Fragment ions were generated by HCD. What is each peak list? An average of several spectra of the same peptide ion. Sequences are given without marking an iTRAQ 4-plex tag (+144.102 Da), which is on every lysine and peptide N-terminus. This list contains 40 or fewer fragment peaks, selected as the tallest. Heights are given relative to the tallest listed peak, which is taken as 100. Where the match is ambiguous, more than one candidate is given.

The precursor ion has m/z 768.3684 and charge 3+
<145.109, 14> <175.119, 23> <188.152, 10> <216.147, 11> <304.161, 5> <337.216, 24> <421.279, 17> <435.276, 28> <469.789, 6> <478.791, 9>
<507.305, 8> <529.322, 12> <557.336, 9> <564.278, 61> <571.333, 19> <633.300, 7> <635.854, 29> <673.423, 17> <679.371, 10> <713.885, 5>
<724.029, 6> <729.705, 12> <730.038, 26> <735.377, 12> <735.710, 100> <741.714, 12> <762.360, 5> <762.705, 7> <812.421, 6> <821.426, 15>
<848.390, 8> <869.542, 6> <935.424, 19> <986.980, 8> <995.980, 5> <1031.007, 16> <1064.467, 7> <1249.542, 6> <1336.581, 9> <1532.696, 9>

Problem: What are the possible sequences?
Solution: AQGKPVSGQESSQS[Phospho]PYER, probable, 90%; AQGKPVSGQESS[Phospho]QSPYER, outside chance, 10%
The fragments leave the site open.

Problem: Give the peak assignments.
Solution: 145.109 (cleaved tag), 175.119 (y1), 188.152 (a1), 216.147 (b1), 304.161 (y2), 337.216 (b4^2), 435.276 (b6^2), 469.789 (b7-H2O^2), 478.791 (b7^2), 507.305 (b8^2), 564.278 (y4), 571.333 (b9^2), 633.300 (y5-H3PO4), 635.854 (b10^2), 673.423 (b4), 679.371 (b11^2), 713.885 (b12-H2O^2), 735.710 (precursor-H3PO4^3), 762.360 (precursor-H2O^3), 762.705 (precursor-H2O^3 13C), 821.426 (b14-H3PO4^2), 848.390 (y7-H3PO4), 869.542 (b6), 935.424 (y8-H3PO4), 1064.467 (y9-H3PO4), 1249.542 (y11-H3PO4), 1336.581 (y12-H3PO4), 1532.696 (y14-H3PO4)

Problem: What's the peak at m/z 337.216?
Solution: At m/z 337.216 the ion is b4^2, which denotes the first 4 residues (AQGK), charge 2+.

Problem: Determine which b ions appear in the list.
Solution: b1, b4, b6, b7, b8, b9, b10 and b11.